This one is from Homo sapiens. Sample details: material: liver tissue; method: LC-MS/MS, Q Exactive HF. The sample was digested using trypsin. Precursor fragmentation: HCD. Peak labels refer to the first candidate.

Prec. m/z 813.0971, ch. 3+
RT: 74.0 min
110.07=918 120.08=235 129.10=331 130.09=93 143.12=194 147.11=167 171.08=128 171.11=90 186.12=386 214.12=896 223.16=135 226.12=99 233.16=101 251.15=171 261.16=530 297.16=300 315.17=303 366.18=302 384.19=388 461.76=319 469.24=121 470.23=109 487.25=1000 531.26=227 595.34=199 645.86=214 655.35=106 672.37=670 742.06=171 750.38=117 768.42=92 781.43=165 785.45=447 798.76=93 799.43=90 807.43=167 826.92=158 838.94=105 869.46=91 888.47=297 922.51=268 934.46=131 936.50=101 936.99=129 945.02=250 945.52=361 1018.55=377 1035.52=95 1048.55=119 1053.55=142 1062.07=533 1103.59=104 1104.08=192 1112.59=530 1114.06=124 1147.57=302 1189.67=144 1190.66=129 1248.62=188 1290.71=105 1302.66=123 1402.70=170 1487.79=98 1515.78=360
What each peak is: 147.11 y1+ +K; 261.16 y2+ +N; 487.25 y4+ +PE; 672.37 y6+ +GK; 785.45 y7+ +I; 922.51 y8+ +H; 461.76 y8++; 1189.67 y11+ +PGL; 595.34 y11++; 1290.71 y12+ +T; 645.86 y12++; 781.43 y14++ +RD; 838.94 y15++ +D; 888.47 y16++ +V; 945.02 y17++ +L; 1018.55 y18++ +F; 1062.07 y19++ +S; 1112.59 y20++ +T; 742.06 y20+++; 214.12 b2+ +[Carbamyl]-GI; 315.17 b3+ +T; 1147.57 b10+; 1248.62 b11+ +T; 1402.70 b13+ +PG; 1515.78 b14+ +L; 826.92 b15++ +H; 129.10 y1-H2O+; 130.09 y1-NH3+; 469.24 y4-H2O+; 470.23 y4-NH3+; 768.42 y7-NH3+; 936.50 y17-NH3++; 1053.55 y19-NH3++; 1103.59 y20-H2O++; 1104.08 y20-NH3++; 297.16 b3-H2O+; 384.19 b4-H2O+; 531.26 b5-H2O+; 186.12 a2+; 1487.79 a14+; 807.43 precursor-NH3+++; 143.12 internal-GL-CO; 171.11 internal-GL; 223.16 internal-LH-CO; 251.15 internal-LH; 110.07 imm. H; 120.08 imm. F; 945.52 y17++ M+1
Matches:
1) [Carbamyl]-GITSFLVDRDTPGLHIGKPENK - very strong
Modified residues: carbamylation on the N-terminus
Molecular formula: C107H173N31O34
Share of listed intensity explained: 87%
Bond coverage: 16 of 21
Protein: Short/branched chain specific acyl-CoA dehydrogenase, mitochondrial (ACADSB, P45954)
Protein positions: 231-252
Neutral mass: 2436.269 Da
Residues the ladder does not order: G1-I2, R9-D10, P12-G13, G17-K18, P19-E20